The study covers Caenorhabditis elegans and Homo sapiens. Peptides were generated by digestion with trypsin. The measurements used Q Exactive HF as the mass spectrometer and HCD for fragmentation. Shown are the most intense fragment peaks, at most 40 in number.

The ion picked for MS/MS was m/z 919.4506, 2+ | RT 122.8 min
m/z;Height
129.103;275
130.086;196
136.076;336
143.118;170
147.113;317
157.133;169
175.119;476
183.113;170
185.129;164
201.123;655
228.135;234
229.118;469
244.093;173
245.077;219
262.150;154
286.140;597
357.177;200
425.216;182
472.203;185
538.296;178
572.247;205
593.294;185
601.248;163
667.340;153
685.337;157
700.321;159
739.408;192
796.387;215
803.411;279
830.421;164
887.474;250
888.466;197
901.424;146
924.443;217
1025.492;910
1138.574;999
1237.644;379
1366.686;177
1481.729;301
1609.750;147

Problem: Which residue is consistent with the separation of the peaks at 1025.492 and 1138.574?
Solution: The distance between the peaks is 113.082, which fits the residue mass of leucine or isoleucine (L/I), 113.084.

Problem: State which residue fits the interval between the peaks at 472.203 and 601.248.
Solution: Measured gap 129.045 versus residue mass 129.043: a match to glutamate (E).

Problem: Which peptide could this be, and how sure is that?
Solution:
#1 DLGADEVITQEELYSR, 99%

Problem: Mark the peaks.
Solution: 175.12 = y1+ | 262.15 = y2+ | 425.22 = y3+ | 538.30 = y4+ | 667.34 = y5+ | 796.39 = y6+ | 924.44 = y7+ | 1025.49 = y8+ | 1138.57 = y9+ | 1237.64 = y10+ | 1366.69 = y11+ | 1481.73 = y12+ | 229.12 = b2+ | 286.14 = b3+ | 357.18 = b4+ | 472.20 = b5+ | 601.25 = b6+ | 700.32 = b7+ | 201.12 = a2+ | 244.09 = internal GAD | 245.08 = internal DE | 136.08 = imm. Y